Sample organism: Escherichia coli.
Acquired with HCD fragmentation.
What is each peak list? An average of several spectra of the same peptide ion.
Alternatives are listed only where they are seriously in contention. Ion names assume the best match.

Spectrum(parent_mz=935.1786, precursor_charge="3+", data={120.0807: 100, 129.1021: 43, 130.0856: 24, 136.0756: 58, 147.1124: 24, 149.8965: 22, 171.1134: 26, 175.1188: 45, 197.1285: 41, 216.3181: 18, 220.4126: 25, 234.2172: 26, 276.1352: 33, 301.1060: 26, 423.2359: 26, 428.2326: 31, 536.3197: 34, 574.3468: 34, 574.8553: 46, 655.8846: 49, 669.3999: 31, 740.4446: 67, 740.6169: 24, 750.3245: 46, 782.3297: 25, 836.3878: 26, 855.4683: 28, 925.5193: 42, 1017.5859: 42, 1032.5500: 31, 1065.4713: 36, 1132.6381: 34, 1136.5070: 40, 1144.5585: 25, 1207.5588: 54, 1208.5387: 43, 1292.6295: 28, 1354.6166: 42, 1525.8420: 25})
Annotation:
* 740.4446 = y7
* 136.0756 = Imm-Y
* 655.8846 = b11^2
* 574.8553 = b10^2+i
* 175.1188 = y1
* 1017.5859 = b9-17
* 574.3468 = b10^2
* 1032.5500 = b19^2
* 428.2326 = b3
* 669.3999 = y6
* 855.4683 = y8
Assignment: RRDPSLPVIIYPAAVQGDDAPGQIVR (0.90)
Elemental formula: C124H203N37O37
Calculated monoisotopic mass: 2802.5141 Da
Matched intensity: 32%
Cleavages seen: 7 of 25
Source protein: Exodeoxyribonuclease 7 large subunit (xseA, P04994)
Protein positions: 162-187
Protein's organism: Escherichia coli
Order not shown by the fragments: R1-D3, P4-I10, P12-D18, P21-V25